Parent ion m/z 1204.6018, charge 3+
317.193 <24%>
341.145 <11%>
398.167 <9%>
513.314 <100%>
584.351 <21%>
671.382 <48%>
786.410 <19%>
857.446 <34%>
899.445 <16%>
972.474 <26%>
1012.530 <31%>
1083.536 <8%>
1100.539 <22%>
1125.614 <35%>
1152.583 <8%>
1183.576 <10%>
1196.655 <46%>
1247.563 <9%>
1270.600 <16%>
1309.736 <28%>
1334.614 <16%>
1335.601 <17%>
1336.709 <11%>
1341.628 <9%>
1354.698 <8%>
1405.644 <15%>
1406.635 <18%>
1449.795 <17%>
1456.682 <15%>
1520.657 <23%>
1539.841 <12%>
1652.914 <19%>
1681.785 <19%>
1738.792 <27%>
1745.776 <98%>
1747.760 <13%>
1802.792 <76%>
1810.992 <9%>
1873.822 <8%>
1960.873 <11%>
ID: AILGDGEDKLLALTGAISAGPGADASM(ox)QDADSAPVAAR, 99%
Matched intensity: 84%
Backbone bonds with an ion: 21 of 37
Protein: PCI domain-containing protein (SMACR_06143, A0A8S8ZEF2)
Position in protein: 286-323
Observed mass: 3610.784 Da
Assignments:
317.193	y3
341.145	internal-PGAD
513.314	y5
584.351	y6
671.382	y7
786.410	y8
857.446	y9
899.445	b9
972.474	y10
1012.530	b10
1100.539	y11
1125.614	b11
1183.576	y12-CH4SO
1196.655	b12
1247.563	y12
1270.600	y13-CH4SO
1309.736	b13
1334.614	y13
1405.644	y14
1449.795	b15-H2O
1520.657	y15
1681.785	y18-CH4SO
1738.792	y19-CH4SO
1745.776	y18
1802.792	y19
1873.822	y20
1960.873	y21

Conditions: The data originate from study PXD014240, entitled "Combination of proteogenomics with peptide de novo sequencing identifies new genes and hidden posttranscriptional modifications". Sample from Sordaria macrospora. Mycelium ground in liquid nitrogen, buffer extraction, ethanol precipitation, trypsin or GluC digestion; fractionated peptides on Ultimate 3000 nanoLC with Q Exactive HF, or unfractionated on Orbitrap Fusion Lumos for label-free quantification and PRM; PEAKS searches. Sample details: strain: R19027 (wild type); genotype: wild type; genome: PRJNA391581; material: mycelium; time: 7 days; medium: BMM liquid medium; method: trypsin digestion, pH 8. The protease used was trypsin.